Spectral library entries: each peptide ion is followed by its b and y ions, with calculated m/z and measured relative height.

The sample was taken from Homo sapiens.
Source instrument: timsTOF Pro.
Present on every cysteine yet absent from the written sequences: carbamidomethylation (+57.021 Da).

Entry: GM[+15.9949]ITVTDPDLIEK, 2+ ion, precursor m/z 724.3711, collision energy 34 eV
276.155 52 y2
318.148 40 b3
389.239 57 y3
419.196 39 b4
502.324 48 y4
518.264 48 b5
617.350 31 y5
619.312 46 b6
714.403 100 y6
734.339 58 b7
829.430 45 y7
930.478 49 y8
1029.546 30 y9
1059.503 42 b10
1130.594 40 y10
1243.678 29 y11

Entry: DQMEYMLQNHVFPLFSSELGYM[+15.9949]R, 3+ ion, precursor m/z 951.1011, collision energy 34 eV
244.093 37 b2
375.133 36 b3
479.719 34 y8²⁺
485.218 28 y3
504.176 33 b4
542.239 26 y4
645.766 38 b10²⁺
655.323 44 y5
658.321 42 y11²⁺
667.239 37 b5
695.300 35 b11²⁺
731.855 48 y12²⁺
768.834 100 b12²⁺
781.390 31 y13²⁺
784.366 43 y6
798.280 40 b6
849.919 47 y14²⁺
871.398 38 y7
906.941 27 y15²⁺
911.364 37 b7
947.437 34 b15²⁺
958.430 32 y8
970.970 38 y16²⁺
1093.032 24 y18²⁺
1105.498 34 y9
1155.532 37 b19²⁺
1174.564 71 y19²⁺
1239.085 51 y20²⁺
1304.605 41 y21²⁺
1315.635 27 y11

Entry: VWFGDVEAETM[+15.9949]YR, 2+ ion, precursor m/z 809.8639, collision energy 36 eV
286.155 71 b2
338.182 45 y2
586.265 46 y4
704.340 38 b6
715.308 100 y5
786.345 63 y6
904.420 44 b8
915.388 59 y7
1129.483 9 y9
1186.505 26 y10